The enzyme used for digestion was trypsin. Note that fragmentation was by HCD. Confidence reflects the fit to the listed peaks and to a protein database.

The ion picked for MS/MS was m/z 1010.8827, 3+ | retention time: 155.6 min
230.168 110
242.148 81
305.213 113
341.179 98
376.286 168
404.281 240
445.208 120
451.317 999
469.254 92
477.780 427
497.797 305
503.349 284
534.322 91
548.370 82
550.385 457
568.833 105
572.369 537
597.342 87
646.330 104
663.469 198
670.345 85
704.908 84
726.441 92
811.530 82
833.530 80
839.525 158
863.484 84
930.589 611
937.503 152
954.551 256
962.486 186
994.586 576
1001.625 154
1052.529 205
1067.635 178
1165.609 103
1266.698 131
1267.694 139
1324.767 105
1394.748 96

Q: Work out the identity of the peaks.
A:
| m/z | ion |
|---|---|
| 451.317 | y1+ +K[TMTpro] |
| 550.385 | y2+ +V |
| 663.469 | y3+ +L |
| 994.586 | y6+ +PSM[Oxidation] |
| 497.797 | y6++ |
| 1266.698 | y9+ +SNA |
| 1394.748 | y10+ +Q |
| 404.281 | b1+ +[TMTpro]-V |
| 503.349 | b2+ +V |
| 670.345 | b3+ +S[Phospho] |
| 937.503 | b6+ +PGI |
| 1052.529 | b7+ +D |
| 1165.609 | b8+ +L |
| 930.589 | y6-CH4SO+ |
| 1001.625 | y7-CH4SO+ |
| 572.369 | b3-H3PO4+ |
| 726.441 | b5-H3PO4+ |
| 839.525 | b6-H3PO4+ |
| 954.551 | b7-H3PO4+ |
| 1067.635 | b8-H3PO4+ |
| 1324.767 | b11-H3PO4+ |
| 376.286 | a1+ |
| 242.148 | internal LQ |
| 445.208 | internal PSM[Oxidation]L |
| 305.213 | cleaved tag |
| 1267.694 | y9+ isotope |

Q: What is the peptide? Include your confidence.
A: [TMTpro]-VVS[Phospho]PGIDLSGLTLQSNAPSM[Oxidation]LVK[TMTpro] (confidence 99%)

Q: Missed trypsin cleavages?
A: No missed sites.